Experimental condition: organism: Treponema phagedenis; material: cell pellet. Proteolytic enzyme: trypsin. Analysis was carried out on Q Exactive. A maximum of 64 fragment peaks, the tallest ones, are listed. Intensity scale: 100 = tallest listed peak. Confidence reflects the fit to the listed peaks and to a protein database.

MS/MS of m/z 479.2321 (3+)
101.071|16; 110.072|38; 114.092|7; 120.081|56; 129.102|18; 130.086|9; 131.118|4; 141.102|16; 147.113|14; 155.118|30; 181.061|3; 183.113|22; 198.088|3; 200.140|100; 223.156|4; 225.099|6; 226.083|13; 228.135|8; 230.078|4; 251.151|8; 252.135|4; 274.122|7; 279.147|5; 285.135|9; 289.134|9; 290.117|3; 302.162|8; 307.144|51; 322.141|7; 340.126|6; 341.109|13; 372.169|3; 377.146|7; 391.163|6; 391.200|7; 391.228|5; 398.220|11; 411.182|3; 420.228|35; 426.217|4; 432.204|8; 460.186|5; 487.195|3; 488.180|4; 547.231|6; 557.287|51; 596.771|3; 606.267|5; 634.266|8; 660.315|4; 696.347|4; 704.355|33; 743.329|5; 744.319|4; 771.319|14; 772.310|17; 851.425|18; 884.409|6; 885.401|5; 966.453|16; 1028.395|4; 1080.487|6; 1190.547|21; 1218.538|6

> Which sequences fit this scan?
#1 NIQNDFFHLC(+57.02)K: high

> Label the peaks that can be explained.
147.113: y1 | 307.144: y2 | 420.228: y3 | 557.287: y4 | 279.147: y4(2+) | 704.355: y5 | 851.425: y6 | 426.217: y6(2+) | 966.453: y7 | 1080.487: y8 | 228.135: b2 | 129.102: y1-H2O | 130.086: y1-NH3 | 289.134: y2-H2O | 290.117: y2-NH3 | 1190.547: y9-H2O | 200.140: a2 | 223.156: HL-CO internal | 230.078: ND internal | 251.151: HL internal | 274.122: LC(+57.02) internal | 285.135: FH internal | 377.146: NDF internal | 398.220: FHL internal | 411.182: HLC(+57.02) internal | 432.204: FFH internal | 547.231: DFFH internal | 101.071: immonium Q | 110.072: immonium H | 120.081: immonium F

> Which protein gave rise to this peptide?
Phosphoglucomutase (FUT82_03595, A0AAE6IRY7, Treponema phagedenis), residues 223 to 233 (other genes whose proteins hold it: 1).

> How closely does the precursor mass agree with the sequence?
The theoretical m/z is 479.2311, which gives an error of +2.1 ppm.

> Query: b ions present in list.
b2.

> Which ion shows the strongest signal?
Assignment for m/z 200.140: a2, i.e. the first 2 residues (NI), charge 1+, minus CO.